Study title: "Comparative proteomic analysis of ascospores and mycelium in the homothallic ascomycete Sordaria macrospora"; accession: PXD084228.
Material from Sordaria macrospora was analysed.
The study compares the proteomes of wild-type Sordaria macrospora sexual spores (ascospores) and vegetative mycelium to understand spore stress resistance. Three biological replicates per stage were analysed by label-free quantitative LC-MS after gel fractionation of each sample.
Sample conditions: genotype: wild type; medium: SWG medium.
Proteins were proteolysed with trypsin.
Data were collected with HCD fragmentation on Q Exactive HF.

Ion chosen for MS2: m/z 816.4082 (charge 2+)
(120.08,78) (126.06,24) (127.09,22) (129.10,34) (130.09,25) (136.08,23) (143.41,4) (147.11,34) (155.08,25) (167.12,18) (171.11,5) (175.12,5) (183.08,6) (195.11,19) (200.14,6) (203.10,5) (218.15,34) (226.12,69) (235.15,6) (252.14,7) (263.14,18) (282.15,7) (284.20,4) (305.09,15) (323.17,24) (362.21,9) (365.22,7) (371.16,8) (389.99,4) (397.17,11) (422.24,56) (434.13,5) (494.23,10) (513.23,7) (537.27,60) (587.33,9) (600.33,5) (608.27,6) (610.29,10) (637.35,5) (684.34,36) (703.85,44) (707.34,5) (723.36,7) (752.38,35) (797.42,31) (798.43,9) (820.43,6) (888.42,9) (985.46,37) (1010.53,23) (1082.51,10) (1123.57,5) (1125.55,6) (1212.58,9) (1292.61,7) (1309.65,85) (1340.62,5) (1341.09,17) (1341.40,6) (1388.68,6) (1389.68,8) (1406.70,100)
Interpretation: AGPPPSDNVLFN[Deamidated]GFAK 99%
PTMs: deamidation on N12
Formula: C75H110N18O23
Theoretical neutral mass: 1630.7991 Da
Cleavages seen: 13 of 15
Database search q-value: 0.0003
From protein: laccase (SMACR_06098, A0A8S8ZT16)
Organism: Sordaria macrospora
Ions assigned:
  120.08 F immonium
  127.09 internal GP-CO
  129.10 y1-H2O
  130.09 y1-NH3
  147.11 y1
  155.08 internal GP
  167.12 internal PP-CO
  195.11 internal PP
  200.14 y2-H2O
  218.15 y2
  226.12 b3
  252.14 internal GPP
  282.15 internal PPS
  323.17 b4
  365.22 y3
  397.17 internal PPSD
  422.24 y4
  494.23 internal PPPSD
  513.23 internal PSDNV
  537.27 y5
  608.27 internal PPPSDN
  610.29 internal PPSDNV
  684.34 y6
  703.85 y13^2
  752.38 y14^2
  797.42 y7
  1010.53 y9
  1125.55 y10
  1212.58 y11
  1292.61 y12-NH3
  1309.65 y12
  1388.68 y13-H2O
  1389.68 y13-NH3
  1406.70 y13